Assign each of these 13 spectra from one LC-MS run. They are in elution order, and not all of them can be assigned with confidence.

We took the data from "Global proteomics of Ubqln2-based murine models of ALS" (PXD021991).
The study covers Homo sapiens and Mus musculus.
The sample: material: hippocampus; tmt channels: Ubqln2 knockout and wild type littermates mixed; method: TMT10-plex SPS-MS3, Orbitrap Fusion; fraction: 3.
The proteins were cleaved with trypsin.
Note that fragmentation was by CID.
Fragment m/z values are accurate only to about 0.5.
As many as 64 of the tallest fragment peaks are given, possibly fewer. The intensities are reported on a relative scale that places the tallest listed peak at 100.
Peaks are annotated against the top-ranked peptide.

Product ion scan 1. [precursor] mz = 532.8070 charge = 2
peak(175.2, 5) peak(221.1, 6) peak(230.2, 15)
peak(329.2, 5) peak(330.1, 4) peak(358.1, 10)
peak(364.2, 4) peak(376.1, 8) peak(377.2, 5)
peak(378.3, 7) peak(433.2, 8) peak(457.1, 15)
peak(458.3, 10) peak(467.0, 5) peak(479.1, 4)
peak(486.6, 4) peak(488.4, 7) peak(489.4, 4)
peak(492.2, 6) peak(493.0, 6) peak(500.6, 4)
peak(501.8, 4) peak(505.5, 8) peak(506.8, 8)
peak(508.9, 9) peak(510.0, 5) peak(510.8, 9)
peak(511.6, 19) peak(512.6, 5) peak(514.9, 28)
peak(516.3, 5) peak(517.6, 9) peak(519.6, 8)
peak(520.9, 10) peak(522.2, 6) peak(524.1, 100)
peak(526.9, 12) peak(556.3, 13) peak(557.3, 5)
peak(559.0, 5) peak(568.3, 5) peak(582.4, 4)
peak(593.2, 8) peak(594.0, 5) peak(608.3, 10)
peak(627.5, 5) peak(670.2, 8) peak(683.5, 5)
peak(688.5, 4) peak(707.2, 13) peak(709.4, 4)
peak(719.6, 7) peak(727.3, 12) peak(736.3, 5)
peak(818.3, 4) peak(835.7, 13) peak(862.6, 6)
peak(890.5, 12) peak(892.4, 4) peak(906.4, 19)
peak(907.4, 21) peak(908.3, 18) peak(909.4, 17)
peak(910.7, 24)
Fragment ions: 608.3 (y5), 707.2 (y6), 358.1 (b1), 457.1 (b2), 556.3 (b3), 670.2 (b4), 727.3 (b5), 890.5 (b6), 492.2 (y4-NH3), 709.4 (b5-H2O), 524.1 (precursor-H2O++), 557.3 (b3 iso1)
Candidate sequences: {"(tmt)-QVVNGYR": "secure"}
Calculated monoisotopic mass: 1063.5977 Da | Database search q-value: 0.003 | Source protein: Procathepsin L (Ctsl, P06797) | Species: Mus musculus | Residues whose order the peaks leave open: none

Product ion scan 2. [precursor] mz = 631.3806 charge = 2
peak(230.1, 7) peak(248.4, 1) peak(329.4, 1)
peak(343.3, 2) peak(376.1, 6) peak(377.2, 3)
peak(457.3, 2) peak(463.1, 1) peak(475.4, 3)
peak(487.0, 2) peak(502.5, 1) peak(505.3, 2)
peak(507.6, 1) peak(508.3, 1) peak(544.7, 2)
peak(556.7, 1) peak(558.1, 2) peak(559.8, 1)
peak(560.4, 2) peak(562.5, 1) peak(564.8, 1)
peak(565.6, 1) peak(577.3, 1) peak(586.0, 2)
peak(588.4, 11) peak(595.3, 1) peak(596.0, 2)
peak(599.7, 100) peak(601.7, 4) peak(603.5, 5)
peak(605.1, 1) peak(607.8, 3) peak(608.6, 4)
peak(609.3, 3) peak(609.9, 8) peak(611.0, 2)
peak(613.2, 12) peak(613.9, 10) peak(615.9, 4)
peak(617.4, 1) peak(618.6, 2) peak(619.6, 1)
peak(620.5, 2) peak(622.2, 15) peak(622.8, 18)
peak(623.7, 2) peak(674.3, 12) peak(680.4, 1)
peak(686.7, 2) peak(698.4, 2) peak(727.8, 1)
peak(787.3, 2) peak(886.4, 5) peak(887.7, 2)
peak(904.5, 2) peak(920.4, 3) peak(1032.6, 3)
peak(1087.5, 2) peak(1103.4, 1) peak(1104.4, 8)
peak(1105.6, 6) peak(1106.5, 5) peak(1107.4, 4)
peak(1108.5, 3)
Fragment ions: 376.1 (y1), 475.4 (y2), 588.4 (y3), 674.3 (b5), 787.3 (b6), 886.4 (b7), 622.2 (precursor-H2O++)
Candidate sequences: {"(tmt)-TGNGDIVK(tmt)": "probable"}
Calculated monoisotopic mass: 1260.7443 Da | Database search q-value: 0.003 | Source protein: Diacylglycerol kinase iota (Dgki, D3YWQ0) | Species: Mus musculus | Residues whose order the peaks leave open: T1-D5

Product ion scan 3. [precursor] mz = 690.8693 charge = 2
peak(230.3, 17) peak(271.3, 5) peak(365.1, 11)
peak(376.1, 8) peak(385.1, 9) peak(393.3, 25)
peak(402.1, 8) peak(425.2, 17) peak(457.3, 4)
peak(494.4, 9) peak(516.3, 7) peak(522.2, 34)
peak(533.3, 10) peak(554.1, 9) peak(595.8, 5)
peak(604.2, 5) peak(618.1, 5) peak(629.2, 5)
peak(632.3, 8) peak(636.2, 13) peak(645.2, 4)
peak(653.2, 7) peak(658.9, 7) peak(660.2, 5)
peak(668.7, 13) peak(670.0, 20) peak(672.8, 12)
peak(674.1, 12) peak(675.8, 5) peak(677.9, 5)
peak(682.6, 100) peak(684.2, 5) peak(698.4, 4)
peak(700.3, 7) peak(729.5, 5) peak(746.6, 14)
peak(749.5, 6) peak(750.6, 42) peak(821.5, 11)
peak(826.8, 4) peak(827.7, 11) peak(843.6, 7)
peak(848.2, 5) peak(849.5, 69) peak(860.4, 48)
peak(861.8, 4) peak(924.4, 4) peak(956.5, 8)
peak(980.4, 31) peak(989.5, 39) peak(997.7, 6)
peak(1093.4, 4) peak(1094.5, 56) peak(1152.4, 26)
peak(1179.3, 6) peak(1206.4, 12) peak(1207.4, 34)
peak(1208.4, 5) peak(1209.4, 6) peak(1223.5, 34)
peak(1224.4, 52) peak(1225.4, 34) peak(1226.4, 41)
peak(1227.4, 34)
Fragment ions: 425.2 (y3), 554.1 (y4), 924.4 (y7), 457.3 (b2), 698.4 (b4), 827.7 (b5), 956.5 (b6)
Candidate sequences: {"(tmt)-NLLQEESYR": "probable"}
Calculated monoisotopic mass: 1379.7248 Da | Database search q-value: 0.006 | Source protein: Ankyrin repeat and SOCS box protein 1 (Asb1, Q9WV74) | Species: Mus musculus | Residues whose order the peaks leave open: N1-L2, L3-Q4, S7-R9

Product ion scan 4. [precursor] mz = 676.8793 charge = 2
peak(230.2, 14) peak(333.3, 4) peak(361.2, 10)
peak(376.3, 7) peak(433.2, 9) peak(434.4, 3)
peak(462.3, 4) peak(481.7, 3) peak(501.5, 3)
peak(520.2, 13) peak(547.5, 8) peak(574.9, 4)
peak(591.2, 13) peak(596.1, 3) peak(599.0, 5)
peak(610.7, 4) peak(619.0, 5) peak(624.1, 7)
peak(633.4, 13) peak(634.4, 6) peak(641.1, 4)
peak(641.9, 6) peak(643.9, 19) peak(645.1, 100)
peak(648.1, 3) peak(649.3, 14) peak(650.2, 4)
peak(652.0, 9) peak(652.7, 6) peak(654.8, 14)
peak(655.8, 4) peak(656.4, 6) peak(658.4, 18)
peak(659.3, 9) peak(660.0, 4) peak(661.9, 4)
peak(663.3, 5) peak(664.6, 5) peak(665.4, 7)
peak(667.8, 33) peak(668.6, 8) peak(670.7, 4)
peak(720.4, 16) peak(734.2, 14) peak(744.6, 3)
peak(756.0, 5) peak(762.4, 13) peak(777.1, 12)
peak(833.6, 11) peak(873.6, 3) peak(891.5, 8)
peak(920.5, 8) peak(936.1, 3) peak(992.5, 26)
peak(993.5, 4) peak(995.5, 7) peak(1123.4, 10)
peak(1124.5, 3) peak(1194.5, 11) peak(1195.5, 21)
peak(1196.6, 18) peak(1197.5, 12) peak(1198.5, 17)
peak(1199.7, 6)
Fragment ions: 376.3 (y1), 433.2 (y2), 520.2 (y3), 633.4 (y4), 762.4 (y5), 891.5 (y6), 992.5 (y7), 361.2 (b1), 462.3 (b2), 591.2 (b3), 720.4 (b4), 920.5 (b6), 333.3 (a1), 667.8 (precursor-H2O++), 634.4 (y4 iso1), 993.5 (y7 iso1)
Candidate sequences: {"(tmt)-MTEELSGK(tmt)": "secure"}
Calculated monoisotopic mass: 1351.7423 Da | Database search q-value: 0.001 | Residues whose order the peaks leave open: none

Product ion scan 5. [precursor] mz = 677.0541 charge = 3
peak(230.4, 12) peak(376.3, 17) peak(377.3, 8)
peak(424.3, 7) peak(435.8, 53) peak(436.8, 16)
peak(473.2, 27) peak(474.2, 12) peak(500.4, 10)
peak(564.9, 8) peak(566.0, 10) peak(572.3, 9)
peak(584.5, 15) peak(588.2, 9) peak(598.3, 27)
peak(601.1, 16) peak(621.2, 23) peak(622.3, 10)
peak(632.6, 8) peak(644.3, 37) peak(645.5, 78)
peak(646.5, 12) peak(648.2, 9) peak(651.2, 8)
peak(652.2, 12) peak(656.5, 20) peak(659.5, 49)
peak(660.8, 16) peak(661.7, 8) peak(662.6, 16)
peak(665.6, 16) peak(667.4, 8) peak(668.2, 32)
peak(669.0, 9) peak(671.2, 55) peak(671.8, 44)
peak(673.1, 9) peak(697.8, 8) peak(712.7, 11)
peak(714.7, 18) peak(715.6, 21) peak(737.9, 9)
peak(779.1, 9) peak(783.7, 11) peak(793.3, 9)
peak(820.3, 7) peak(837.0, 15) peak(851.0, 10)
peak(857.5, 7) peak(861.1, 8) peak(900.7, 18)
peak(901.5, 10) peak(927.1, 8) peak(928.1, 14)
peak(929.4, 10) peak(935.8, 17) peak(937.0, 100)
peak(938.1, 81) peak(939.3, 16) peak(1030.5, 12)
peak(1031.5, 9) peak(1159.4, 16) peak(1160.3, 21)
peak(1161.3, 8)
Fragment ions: 376.3 (y1), 473.2 (y2), 601.1 (y3), 435.8 (y5++), 500.4 (y6++), 564.9 (y7++), 621.2 (y8++), 671.8 (y9++), 793.3 (y11++), 1030.5 (b7), 1159.4 (b8), 714.7 (b10++), 779.1 (b11++), 671.2 (precursor-H2O+++), 1031.5 (b7 iso1)
Candidate sequences: {"(tmt)-SQQNTLEELRQPK(tmt)": "secure"}
Calculated monoisotopic mass: 2028.1369 Da | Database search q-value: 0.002 | Source protein: G protein-regulated inducer of neurite outgrowth 3 (Gprin3, Q8BWS5) | Species: Mus musculus | Residues whose order the peaks leave open: S1-Q2, Q3-N4, L9-R10

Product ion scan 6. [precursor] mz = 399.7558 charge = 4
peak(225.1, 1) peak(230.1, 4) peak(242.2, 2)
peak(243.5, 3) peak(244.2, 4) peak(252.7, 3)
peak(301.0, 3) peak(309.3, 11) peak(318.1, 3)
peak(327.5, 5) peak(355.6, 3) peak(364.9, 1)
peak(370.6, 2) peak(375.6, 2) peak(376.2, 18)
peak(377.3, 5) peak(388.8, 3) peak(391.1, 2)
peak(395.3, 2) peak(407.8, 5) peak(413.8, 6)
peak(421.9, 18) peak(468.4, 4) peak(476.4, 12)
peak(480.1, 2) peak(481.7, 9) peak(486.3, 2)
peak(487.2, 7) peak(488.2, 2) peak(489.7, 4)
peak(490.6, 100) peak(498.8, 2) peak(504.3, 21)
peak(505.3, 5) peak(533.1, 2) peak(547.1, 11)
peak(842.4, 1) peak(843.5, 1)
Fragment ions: 376.2 (y1), 504.3 (y2), 309.3 (y3++), 421.9 (b5++), 490.6 (b6++), 547.1 (b7++), 487.2 (y2-NH3), 481.7 (b6-H2O++ or b6-NH3++), 377.3 (y1 iso1), 488.2 (y2-NH3 iso1), 505.3 (y2 iso1)
Candidate sequences: {"(tmt)-RLTLEHIQK(tmt)": "secure"}
Calculated monoisotopic mass: 1594.9925 Da | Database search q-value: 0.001 | Residues whose order the peaks leave open: R1-E5

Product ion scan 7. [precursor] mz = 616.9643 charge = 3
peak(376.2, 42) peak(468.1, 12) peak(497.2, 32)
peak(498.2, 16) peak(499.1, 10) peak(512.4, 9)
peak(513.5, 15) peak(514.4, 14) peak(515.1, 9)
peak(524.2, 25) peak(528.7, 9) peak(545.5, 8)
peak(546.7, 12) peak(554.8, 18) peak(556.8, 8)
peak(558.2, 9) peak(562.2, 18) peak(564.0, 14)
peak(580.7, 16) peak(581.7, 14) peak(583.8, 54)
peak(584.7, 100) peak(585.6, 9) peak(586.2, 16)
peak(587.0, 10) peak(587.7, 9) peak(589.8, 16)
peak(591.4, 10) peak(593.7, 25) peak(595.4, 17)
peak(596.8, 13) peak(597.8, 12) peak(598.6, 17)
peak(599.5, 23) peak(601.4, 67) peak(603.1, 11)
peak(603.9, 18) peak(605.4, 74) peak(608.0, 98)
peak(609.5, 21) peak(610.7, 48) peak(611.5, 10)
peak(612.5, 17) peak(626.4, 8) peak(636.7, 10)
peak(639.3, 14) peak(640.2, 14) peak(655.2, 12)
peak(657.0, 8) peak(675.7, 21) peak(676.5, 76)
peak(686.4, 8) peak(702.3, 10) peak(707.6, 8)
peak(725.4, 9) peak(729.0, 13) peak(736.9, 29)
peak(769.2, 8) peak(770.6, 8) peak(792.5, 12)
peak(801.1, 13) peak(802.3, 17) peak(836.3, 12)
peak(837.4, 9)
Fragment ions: 639.3 (y5), 802.3 (y6), 605.4 (y9++), 736.9 (b10++), 497.2 (a3), 524.2 (b7++ or y8++)
Candidate sequences: {"(tmt)-AHSDYMLYVYDSR": "probable"}
Calculated monoisotopic mass: 1847.8715 Da | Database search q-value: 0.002 | Residues whose order the peaks leave open: A1-D4, Y5-L7, V9-Y10, D11-R13

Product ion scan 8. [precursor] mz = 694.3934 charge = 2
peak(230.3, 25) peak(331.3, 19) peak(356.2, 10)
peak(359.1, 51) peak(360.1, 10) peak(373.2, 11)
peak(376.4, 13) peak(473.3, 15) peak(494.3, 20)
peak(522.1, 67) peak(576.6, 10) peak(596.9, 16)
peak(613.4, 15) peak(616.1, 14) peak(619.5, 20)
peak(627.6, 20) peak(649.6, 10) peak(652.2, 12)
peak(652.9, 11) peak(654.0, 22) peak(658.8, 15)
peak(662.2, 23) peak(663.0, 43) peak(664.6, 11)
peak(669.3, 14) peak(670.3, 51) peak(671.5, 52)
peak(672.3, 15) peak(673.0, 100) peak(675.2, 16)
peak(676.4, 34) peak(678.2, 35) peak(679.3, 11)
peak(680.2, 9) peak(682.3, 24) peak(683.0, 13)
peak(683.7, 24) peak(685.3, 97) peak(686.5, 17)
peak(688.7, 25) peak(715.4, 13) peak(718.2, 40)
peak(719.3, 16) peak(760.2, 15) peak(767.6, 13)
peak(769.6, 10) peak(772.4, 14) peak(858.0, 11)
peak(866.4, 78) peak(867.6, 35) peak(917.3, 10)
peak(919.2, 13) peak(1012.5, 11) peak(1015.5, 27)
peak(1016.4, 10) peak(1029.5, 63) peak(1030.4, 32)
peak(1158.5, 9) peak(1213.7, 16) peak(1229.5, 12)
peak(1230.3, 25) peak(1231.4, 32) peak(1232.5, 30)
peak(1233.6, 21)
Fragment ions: 373.2 (y3), 670.3 (y6), 866.4 (y8), 1029.5 (y9), 359.1 (b1), 522.1 (b2), 718.2 (b4), 1015.5 (b7), 1213.7 (b9), 685.3 (precursor-H2O++), 360.1 (b1 iso1), 719.3 (b4 iso1), 867.6 (y8 iso1), 1016.4 (b7 iso1), 1030.4 (y9 iso1)
Candidate sequences: {"(tmt)-EYPVPSLPTR": "secure"}
Calculated monoisotopic mass: 1386.7710 Da | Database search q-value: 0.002 | Source protein: Hematopoietic lineage cell-specific protein (Hcls1, P49710) | Species: Mus musculus | Residues whose order the peaks leave open: P3-V4, P5-L7, P8-T9

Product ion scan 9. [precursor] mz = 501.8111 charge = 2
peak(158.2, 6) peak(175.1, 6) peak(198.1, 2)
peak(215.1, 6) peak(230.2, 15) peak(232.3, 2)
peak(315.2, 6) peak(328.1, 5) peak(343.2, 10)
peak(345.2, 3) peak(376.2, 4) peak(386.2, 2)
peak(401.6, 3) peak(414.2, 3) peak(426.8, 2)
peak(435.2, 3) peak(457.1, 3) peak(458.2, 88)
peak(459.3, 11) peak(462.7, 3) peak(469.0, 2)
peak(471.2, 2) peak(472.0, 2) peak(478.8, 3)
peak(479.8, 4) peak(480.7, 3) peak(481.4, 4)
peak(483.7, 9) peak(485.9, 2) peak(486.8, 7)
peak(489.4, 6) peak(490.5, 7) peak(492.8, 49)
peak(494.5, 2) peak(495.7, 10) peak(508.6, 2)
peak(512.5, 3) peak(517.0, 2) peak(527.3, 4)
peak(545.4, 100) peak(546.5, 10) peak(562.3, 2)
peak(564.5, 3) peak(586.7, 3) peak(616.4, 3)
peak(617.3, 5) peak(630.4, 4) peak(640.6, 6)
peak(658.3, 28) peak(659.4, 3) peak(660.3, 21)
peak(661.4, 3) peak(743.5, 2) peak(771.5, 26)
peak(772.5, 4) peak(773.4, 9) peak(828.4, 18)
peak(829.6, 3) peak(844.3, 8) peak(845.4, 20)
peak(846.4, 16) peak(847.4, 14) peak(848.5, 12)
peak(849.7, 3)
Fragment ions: 175.1 (y1), 232.3 (y2), 345.2 (y3), 230.2 (y4++), 660.3 (y6), 343.2 (b1), 658.3 (b4), 771.5 (b5), 828.4 (b6), 215.1 (y2-NH3), 315.2 (a1), 458.2 (y4 or b2), 545.4 (y5 or b3), 492.8 (precursor-H2O++), 659.4 (b4 iso1), 661.4 (y6 iso1), 772.5 (b5 iso1), 829.6 (b6 iso1)
Candidate sequences: {"(tmt)-IDSLLGR": "uncertain", "(tmt)-LDSIIGR": "uncertain"}
These differ only by I and L, which have the same mass.

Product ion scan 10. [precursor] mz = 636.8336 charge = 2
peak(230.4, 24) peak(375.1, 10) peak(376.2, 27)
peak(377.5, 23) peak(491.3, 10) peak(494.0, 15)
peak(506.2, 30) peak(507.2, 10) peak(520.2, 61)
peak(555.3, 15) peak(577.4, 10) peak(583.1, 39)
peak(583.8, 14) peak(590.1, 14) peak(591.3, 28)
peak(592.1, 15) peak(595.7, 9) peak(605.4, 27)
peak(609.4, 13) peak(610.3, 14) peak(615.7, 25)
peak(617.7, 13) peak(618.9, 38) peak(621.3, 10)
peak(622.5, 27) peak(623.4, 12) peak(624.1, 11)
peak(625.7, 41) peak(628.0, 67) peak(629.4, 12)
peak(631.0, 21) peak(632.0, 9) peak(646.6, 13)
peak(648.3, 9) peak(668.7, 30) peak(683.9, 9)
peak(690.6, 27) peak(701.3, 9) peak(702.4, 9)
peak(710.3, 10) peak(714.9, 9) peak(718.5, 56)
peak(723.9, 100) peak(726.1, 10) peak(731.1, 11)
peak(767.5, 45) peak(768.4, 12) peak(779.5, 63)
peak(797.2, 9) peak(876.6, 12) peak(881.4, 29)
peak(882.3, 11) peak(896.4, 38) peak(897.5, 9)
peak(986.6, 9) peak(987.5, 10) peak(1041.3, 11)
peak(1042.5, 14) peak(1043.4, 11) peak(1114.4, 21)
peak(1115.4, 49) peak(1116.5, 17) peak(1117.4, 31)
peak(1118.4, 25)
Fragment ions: 555.3 (y4), 668.7 (y5), 767.5 (y6), 896.4 (y7), 506.2 (b2), 605.4 (b3), 718.5 (b4), 881.4 (b5), 577.4 (a3), 628.0 (precursor-H2O++), 507.2 (b2 iso1), 768.4 (y6 iso1), 882.3 (b5 iso1), 897.5 (y7 iso1)
Candidate sequences: {"(tmt)-FEVLYC(cam)GR": "secure"}
Calculated monoisotopic mass: 1271.6535 Da | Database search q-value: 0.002 | Source protein: TBC1 domain family member 4 (Tbc1d4, Q8BYJ6) | Species: Mus musculus | Residues whose order the peaks leave open: C6-R8

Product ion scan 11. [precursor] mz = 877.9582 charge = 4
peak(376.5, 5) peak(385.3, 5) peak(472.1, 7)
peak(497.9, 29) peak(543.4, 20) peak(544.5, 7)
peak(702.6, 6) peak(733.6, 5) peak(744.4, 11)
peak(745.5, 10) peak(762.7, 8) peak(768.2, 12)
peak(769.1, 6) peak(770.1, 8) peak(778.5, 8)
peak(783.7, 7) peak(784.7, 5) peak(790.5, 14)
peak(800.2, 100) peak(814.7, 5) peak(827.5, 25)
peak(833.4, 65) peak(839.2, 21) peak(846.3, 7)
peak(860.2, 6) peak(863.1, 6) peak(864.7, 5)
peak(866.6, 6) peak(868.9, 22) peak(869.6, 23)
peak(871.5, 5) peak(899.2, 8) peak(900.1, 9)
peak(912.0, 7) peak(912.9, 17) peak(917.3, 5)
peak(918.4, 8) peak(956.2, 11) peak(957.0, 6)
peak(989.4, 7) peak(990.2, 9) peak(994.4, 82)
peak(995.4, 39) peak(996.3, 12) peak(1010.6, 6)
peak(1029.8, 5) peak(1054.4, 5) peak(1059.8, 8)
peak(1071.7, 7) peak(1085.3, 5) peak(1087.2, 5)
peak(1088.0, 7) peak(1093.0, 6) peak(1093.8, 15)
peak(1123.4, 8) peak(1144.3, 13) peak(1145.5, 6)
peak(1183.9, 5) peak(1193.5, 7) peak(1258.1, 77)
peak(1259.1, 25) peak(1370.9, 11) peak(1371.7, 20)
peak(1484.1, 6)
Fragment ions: 543.4 (y5), 768.2 (y7), 994.4 (y9), 497.9 (y9++), 1123.4 (y10), 827.5 (y22+++), 871.5 (b6), 1144.3 (b9), 912.9 (b14++), 1193.5 (b20++), 1258.1 (b21++), 1371.7 (b23++), 800.2 (y15++ or b11++), 956.2 (b15++ or y19++), 544.5 (y5 iso1), 769.1 (y7 iso1), 995.4 (y9 iso1), 1145.5 (b9 iso1)
Candidate sequences: {"(tmt)-LGLTEQASDPK(tmt)PGASTEGSTEPEPQPLTGR": "probable"}
Calculated monoisotopic mass: 3507.8099 Da | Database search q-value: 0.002 | Source protein: Telomeric repeat-binding factor 2-interacting protein 1 (Terf2ip, Q91VL8) | Species: Mus musculus | Residues whose order the peaks leave open: L1-Q6, A7-S8, P10-A14, S15-T20, P22-E23, P24-Q25, P26-R30

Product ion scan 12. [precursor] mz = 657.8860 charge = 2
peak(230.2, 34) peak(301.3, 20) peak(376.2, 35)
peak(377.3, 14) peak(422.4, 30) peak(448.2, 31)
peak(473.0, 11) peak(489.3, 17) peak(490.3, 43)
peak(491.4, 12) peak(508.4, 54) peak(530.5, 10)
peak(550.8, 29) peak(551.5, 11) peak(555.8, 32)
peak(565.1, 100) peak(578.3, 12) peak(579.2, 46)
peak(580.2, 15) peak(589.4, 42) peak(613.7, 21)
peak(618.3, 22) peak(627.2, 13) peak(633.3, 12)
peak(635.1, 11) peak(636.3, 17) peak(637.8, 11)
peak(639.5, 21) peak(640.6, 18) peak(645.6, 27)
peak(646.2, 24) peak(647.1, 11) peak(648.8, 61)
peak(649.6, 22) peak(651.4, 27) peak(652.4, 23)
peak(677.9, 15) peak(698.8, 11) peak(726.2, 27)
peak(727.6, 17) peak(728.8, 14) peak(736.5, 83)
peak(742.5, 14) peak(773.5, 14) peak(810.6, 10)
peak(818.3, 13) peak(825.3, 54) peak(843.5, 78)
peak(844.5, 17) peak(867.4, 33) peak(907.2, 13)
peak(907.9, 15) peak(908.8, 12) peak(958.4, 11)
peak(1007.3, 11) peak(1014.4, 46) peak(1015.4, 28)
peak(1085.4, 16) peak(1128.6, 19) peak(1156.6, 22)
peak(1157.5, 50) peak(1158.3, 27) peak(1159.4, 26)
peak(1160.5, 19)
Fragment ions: 376.2 (y1), 490.3 (y2), 589.4 (y3), 736.5 (y4), 867.4 (y5), 1014.4 (y6), 301.3 (b1), 448.2 (b2), 579.2 (b3), 726.2 (b4), 825.3 (b5), 648.8 (precursor-H2O++), 491.4 (y2 iso1), 580.2 (b3 iso1), 1015.4 (y6 iso1)
Candidate sequences: {"(tmt)-AFMFVNK(tmt)": "secure"}
Calculated monoisotopic mass: 1313.7572 Da | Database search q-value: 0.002 | Source protein: Spartin (Spart, Q8R1X6) | Species: Mus musculus | Residues whose order the peaks leave open: none

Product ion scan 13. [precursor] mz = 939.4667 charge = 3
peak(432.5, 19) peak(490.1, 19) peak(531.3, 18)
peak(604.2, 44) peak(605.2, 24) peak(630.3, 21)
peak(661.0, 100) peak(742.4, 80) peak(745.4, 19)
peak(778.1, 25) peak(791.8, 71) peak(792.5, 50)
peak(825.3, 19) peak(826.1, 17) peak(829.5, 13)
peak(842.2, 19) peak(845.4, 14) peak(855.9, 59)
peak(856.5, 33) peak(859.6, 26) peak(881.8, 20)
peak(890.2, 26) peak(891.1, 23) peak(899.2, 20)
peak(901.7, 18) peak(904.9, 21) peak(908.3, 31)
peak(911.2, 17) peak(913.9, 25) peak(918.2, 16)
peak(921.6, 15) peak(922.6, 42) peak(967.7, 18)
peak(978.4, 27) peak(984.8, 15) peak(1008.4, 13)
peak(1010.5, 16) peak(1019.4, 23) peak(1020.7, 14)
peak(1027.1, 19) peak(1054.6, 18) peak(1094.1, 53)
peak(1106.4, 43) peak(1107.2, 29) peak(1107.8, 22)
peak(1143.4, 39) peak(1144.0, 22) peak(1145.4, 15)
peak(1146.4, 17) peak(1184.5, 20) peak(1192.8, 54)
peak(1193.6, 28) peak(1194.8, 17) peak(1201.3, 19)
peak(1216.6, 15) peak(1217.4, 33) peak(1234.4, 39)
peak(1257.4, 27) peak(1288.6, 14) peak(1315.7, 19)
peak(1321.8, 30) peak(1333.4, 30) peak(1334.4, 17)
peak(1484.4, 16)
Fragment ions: 531.3 (y4), 630.3 (y5), 745.4 (y6), 1019.4 (y8), 1106.4 (y9), 1234.4 (y10), 1333.4 (y11), 604.2 (b8++), 661.0 (b9++), 742.4 (b10++), 791.8 (b11++), 855.9 (b12++), 1094.1 (b16++), 1143.4 (b17++), 1192.8 (b18++), 1257.4 (b19++), 1321.8 (b20++), 842.2 (y7-NH3), 1334.4 (y11 iso1)
Candidate sequences: {"(tmt)-RDPVAFEYLYVQSC(cam)NDVVQER": "secure"}
Calculated monoisotopic mass: 2815.3802 Da | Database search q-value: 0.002 | Residues whose order the peaks leave open: R1-Y8, C14-N15